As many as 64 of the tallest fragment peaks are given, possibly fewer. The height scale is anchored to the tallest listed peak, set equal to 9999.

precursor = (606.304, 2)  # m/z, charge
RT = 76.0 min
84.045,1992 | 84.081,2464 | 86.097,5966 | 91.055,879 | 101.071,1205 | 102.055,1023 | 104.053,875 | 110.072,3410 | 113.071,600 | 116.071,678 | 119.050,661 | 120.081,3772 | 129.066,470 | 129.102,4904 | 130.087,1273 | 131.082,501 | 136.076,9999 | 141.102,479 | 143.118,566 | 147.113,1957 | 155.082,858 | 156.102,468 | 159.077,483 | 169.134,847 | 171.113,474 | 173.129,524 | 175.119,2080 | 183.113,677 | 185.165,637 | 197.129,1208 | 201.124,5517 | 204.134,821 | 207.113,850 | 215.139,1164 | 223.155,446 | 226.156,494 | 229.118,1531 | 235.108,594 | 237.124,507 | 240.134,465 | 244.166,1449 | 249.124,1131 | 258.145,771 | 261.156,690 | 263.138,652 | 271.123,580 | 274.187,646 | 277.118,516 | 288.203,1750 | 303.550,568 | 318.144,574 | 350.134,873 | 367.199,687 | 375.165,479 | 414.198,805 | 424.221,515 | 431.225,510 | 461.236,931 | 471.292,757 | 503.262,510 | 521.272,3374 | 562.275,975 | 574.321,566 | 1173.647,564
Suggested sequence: DIYADIPGYGK
Conf.: fairly high
Formula: C56H82N12O18; Intensity explained: 48%; Cleavages seen: 6 of 10; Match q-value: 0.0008; Source protein: Regulatory protein MsrR (msrR, Q931S1); Position in protein: 123-133; Species: Staphylococcus aureus
Assignments:
84.045,1992 unassigned | 84.081,2464 immonium K-NH3 | 86.097,5966 immonium L/I | 91.055,879 unassigned | 101.071,1205 unassigned | 102.055,1023 unassigned | 104.053,875 unassigned | 110.072,3410 unassigned | 113.071,600 unassigned | 116.071,678 unassigned | 119.050,661 unassigned | 120.081,3772 unassigned | 129.066,470 unassigned | 129.102,4904 y1-H2O | 130.087,1273 y1-NH3 | 131.082,501 unassigned | 136.076,9999 immonium Y | 141.102,479 unassigned | 143.118,566 unassigned | 147.113,1957 y1 | 155.082,858 unassigned | 156.102,468 unassigned | 159.077,483 unassigned | 169.134,847 unassigned | 171.113,474 unassigned | 173.129,524 unassigned | 175.119,2080 unassigned | 183.113,677 unassigned | 185.165,637 unassigned | 197.129,1208 unassigned | 201.124,5517 a2 | 204.134,821 y2 | 207.113,850 unassigned | 215.139,1164 unassigned | 223.155,446 unassigned | 226.156,494 unassigned | 229.118,1531 b2 | 235.108,594 unassigned | 237.124,507 unassigned | 240.134,465 unassigned | 244.166,1449 unassigned | 249.124,1131 unassigned | 258.145,771 unassigned | 261.156,690 unassigned | 263.138,652 unassigned | 271.123,580 unassigned | 274.187,646 unassigned | 277.118,516 unassigned | 288.203,1750 unassigned | 303.550,568 unassigned | 318.144,574 PGY internal | 350.134,873 YAD internal | 367.199,687 y3 | 375.165,479 PGYG internal | 414.198,805 unassigned | 424.221,515 y4 | 431.225,510 unassigned | 461.236,931 unassigned | 471.292,757 unassigned | 503.262,510 unassigned | 521.272,3374 y5 | 562.275,975 unassigned | 574.321,566 unassigned | 1173.647,564 unassigned

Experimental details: The specimen is from Staphylococcus aureus. Conditions of this sample: strain: SA191REV (sequence type 239); material: cells; medium: LB. Digestion enzyme: trypsin. Note that the instrument was Q Exactive HF.